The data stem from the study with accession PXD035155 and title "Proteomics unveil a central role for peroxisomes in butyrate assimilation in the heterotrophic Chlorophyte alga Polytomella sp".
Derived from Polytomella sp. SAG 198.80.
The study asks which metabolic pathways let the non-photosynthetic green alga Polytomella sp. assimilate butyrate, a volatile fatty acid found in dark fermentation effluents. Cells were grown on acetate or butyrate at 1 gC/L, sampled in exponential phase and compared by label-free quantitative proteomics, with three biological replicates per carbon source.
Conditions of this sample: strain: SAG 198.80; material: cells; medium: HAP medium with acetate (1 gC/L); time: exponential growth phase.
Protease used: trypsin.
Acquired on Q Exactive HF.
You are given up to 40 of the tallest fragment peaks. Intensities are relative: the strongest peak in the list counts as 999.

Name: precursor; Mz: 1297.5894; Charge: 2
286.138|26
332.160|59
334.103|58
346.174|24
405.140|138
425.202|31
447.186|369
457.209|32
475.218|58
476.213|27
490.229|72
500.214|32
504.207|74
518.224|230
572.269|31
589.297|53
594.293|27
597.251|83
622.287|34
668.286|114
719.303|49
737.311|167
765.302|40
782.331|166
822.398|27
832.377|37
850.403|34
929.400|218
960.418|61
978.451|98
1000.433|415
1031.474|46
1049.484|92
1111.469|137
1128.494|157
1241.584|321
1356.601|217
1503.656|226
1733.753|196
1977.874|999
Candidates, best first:
- LW[+31.9898]DAVPFTEFDLQAFNAGDYDK (prob. 90%)
Modifications: dioxidation on W2
Chemical formula: C120H164N26O39
Error: -0.3 ppm
Share of listed intensity explained: 84%
Source protein: Alpha-1,4 glucan phosphorylase (PPAR00522_LOCUS10682, A0A7S0V133)
Position in protein: 283-304
Precursor neutral mass: 2593.164 Da
Fragment assignments: 286.138: internal-DAV | 332.160: b2 | 334.103: internal-W[+31.9898]D | 346.174: internal-PFT | 405.140: internal-W[+31.9898]DA | 425.202: y3 | 447.186: b3 | 475.218: internal-PFTE | 490.229: a4 | 500.214: b4-H2O | 504.207: internal-W[+31.9898]DAV | 518.224: b4 | 597.251: y5 | 622.287: internal-PFTEF | 668.286: y6 | 737.311: internal-PFTEFD | 765.302: y7-NH3 | 782.331: y7 | 929.400: y8 | 1000.433: y9 | 1111.469: y10-NH3 | 1128.494: y10 | 1241.584: y11 | 1356.601: y12 | 1733.753: y15 | 1977.874: y17